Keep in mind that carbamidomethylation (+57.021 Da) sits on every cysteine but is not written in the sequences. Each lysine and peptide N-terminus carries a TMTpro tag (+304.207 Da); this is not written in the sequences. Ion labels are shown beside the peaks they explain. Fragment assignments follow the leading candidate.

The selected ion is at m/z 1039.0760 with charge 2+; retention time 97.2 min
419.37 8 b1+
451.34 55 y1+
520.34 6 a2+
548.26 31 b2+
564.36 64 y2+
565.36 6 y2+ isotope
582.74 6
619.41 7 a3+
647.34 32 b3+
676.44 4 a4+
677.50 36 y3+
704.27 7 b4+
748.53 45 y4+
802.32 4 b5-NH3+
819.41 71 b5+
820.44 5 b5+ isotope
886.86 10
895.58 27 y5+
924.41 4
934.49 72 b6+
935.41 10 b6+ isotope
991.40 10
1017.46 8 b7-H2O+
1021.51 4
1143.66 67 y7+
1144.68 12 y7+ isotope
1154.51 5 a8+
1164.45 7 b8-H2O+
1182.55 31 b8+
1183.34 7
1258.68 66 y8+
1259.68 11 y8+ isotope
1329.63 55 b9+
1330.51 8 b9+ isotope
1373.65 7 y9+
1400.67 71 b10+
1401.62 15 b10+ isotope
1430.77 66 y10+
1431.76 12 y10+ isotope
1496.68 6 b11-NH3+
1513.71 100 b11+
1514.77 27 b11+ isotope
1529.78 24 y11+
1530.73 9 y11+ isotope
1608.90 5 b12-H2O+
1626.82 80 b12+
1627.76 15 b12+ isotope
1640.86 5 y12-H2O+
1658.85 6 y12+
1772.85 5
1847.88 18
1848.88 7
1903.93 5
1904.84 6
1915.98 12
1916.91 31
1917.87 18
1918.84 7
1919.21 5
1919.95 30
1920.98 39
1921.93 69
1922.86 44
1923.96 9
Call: NEVGDDTFFAILK
Confidence: very high, 99%
Formula: C83[13C]14H151N17[15N]4O28
Precursor mass error: -0.7 ppm
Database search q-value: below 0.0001
Protein match: Aminopeptidase N (KY5_7107c, A0A291QL00)
Position in protein: 407-419
Species: Streptomyces formicae
Measured neutral mass: 2076.137 Da
Residues the ladder does not order: T7-F8

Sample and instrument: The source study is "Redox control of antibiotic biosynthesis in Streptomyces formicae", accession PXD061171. Species: Streptomyces formicae. The sample: material: whole-cell biomass; medium: SFM agar; time: 5 days growth. Proteolysis was carried out with trypsin. Instrument used: Orbitrap Eclipse. Fragmentation used: CID. Fragment m/z values are accurate only to about 0.5.